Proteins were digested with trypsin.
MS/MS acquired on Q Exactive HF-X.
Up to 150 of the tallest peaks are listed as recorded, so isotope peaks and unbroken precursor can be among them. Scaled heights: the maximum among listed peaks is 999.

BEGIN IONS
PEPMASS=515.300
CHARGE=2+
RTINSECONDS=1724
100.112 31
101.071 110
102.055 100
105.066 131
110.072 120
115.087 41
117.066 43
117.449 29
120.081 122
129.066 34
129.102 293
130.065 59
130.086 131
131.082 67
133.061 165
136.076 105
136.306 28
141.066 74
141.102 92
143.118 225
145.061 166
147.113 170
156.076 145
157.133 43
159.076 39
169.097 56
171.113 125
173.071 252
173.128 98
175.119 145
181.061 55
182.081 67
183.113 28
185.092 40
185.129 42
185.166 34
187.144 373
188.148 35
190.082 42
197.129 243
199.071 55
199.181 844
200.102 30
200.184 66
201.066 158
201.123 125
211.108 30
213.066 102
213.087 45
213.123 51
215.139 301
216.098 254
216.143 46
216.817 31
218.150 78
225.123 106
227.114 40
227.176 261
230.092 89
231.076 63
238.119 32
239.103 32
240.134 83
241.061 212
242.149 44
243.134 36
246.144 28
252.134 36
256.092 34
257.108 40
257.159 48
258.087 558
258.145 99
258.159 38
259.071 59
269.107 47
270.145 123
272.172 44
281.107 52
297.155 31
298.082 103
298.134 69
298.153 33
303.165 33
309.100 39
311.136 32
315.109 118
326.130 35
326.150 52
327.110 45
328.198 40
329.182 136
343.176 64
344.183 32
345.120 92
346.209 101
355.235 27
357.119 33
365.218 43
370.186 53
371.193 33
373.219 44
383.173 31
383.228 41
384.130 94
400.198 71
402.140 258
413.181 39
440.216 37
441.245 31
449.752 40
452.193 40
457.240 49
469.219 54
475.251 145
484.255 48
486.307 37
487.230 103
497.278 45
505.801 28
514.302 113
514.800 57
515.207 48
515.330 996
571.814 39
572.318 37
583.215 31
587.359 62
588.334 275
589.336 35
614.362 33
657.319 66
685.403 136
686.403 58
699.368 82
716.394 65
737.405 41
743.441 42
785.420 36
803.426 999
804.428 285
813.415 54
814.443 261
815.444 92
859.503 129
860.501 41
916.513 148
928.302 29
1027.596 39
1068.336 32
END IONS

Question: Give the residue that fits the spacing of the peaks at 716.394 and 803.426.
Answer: The gap equals 87.032 and corresponds to serine (S), which has a residue mass of 87.032.

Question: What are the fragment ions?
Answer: [(147.11, "y(1)+ +K"), (218.15, "y(2)+ +A"), (346.21, "y(3)+ +Q"), (475.25, "y(4)+ +E"), (588.33, "y(5)+ +L"), (716.39, "y(6)+ +Q"), (803.43, "y(7)+ +S"), (916.51, "y(8)+ +L"), (227.18, "b(2)+ +LL"), (129.10, "y(1)-H2O+"), (130.09, "y(1)-NH3+"), (201.12, "y(2)-NH3+"), (328.20, "y(3)-H2O+"), (329.18, "y(3)-NH3+"), (457.24, "y(4)-H2O+"), (699.37, "y(6)-NH3+"), (785.42, "y(7)-H2O+"), (449.75, "y(8)-H2O++"), (199.18, "a(2)+"), (371.19, "int(QLE)"), (101.07, "immonium Q"), (102.06, "immonium E"), (200.18, "a(2)+ isotope"), (589.34, "y(5)+ isotope"), (804.43, "y(7)+ isotope")]

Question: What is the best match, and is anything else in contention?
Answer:
* LLSQLEQAK (confidence 0.99)